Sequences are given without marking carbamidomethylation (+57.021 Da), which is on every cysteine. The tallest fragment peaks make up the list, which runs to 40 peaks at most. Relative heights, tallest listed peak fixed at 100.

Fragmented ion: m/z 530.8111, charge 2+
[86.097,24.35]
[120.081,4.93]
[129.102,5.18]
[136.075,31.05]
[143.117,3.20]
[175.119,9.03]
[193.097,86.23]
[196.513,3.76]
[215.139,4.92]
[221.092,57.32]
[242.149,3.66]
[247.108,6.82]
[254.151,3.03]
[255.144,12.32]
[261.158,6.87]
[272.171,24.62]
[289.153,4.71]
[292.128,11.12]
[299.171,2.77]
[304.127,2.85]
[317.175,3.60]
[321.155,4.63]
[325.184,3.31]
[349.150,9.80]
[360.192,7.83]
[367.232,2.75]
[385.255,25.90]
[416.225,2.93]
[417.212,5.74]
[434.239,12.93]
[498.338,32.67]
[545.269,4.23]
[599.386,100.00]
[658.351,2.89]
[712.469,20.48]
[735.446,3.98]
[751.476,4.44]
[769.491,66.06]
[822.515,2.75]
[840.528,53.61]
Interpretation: GYAGLTIIPR
Reliability: very strong
Modified residues: none; Elemental formula: C49H81N13O13; Calculated mass: 1059.6077 Da; Protein: Extracellular serine-rich protein (SMACR_08770, A0A8S8ZLK9); Observed mass: 1059.608 Da; Specificity: one end was not made by the enzyme
Ions assigned: L/I immonium at 86.10, Y immonium at 136.08, y1 at 175.12, a2 at 193.10, internal-LT at 215.14, b2 at 221.09, internal-AGL at 242.15, y2-NH3 at 255.14, y2 at 272.17, b3 at 292.13, a4 at 321.16, b4 at 349.15, y3 at 385.26, y4 at 498.34, b6-H2O at 545.27, y5 at 599.39, b7-H2O at 658.35, y6 at 712.47, y7-H2O at 751.48, y7 at 769.49, y8-H2O at 822.52, y8 at 840.53

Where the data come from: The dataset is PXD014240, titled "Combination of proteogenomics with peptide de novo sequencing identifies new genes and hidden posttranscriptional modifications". The sample was prepared from Sordaria macrospora. Sample conditions: strain: R19027 (wild type); genotype: wild type; genome: PRJNA391581; material: mycelium; time: 7 days; medium: BMM liquid medium; method: trypsin digestion, pH 8. The proteins had been digested by trypsin.